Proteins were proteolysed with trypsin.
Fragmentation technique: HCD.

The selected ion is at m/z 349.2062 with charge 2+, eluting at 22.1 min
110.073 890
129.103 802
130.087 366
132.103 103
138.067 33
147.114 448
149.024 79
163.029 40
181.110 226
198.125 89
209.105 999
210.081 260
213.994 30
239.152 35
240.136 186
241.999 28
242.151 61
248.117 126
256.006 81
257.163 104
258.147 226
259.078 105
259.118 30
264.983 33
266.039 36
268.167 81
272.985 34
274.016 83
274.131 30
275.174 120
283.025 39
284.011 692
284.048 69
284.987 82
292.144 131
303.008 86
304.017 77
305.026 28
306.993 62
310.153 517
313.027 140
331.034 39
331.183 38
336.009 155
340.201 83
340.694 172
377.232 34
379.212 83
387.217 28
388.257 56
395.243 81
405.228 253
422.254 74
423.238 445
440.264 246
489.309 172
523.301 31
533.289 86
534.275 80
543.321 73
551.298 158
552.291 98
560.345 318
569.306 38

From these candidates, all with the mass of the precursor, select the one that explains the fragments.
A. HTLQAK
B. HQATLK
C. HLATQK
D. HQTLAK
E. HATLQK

E, peptide HATLQK. Matched b and y ions by option: 3 for A, 3 for B, 5 for C, 3 for D and 9 for E.

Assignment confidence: high, 99%
Annotation:
imm(H) 110.073
y1-H2O 129.103
y1-NH3 130.087
y1 147.114
a2 181.110
b2 209.105
int LQ 242.151
y2-H2O 257.163
y2-NH3 258.147
y2 275.174
b3-H2O 292.144
b3 310.153
parent-H2O++ 340.201
parent-NH3++ 340.694
y3 388.257
a4 395.243
b4-H2O 405.228
b4 423.238
y4 489.309
a5 523.301
b5-H2O 533.289
b5-NH3 534.275
y5-NH3 543.321
b5 551.298
y5 560.345